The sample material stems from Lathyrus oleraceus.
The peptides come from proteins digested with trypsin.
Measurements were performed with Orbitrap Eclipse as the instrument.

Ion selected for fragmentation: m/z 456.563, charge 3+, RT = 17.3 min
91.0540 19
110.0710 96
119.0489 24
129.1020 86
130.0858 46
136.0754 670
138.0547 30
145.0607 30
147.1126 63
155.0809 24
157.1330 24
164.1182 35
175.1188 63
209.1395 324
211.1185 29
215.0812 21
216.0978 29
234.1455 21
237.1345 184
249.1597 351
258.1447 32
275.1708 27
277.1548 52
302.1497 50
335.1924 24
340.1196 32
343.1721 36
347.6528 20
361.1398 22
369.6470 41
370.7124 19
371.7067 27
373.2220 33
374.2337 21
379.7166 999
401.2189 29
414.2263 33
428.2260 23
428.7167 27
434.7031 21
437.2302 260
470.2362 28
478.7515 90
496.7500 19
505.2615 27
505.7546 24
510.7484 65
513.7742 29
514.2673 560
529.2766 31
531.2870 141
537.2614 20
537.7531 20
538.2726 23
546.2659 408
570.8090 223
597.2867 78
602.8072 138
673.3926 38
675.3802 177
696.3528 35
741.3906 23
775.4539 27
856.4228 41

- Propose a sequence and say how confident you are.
  YLAM(ox)N(deam)ARPTASR
Reliability: very strong

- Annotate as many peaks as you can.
  175.12	y1
531.29	y5
379.72	y7^2
437.23	y8^2
510.75	y9^2
546.27	y10^2
602.81	y11^2
277.15	b2
597.29	b11^2
335.19	y6-H2O^2
370.71	y7-H2O^2
856.42	y8-NH3
428.23	y8-H2O^2
428.72	y8-NH3^2
478.75	y9-CH4SO^2
514.27	y10-CH4SO^2
537.26	y10-H2O^2
537.75	y10-NH3^2
570.81	y11-CH4SO^2
249.16	a2
343.17	int(N(deam)AR)
136.08	immonium Y

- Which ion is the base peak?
  m/z 379.7166, ion y7^2, the last 7 residues (ARPTASR), charge 2+.

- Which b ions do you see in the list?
  b2 and b11.

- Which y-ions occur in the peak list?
  y1, y5, y7, y8, y9, y10 and y11.

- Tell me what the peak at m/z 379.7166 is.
  That's y7^2 at m/z 379.7166, in other words the last 7 residues (ARPTASR), charge 2+.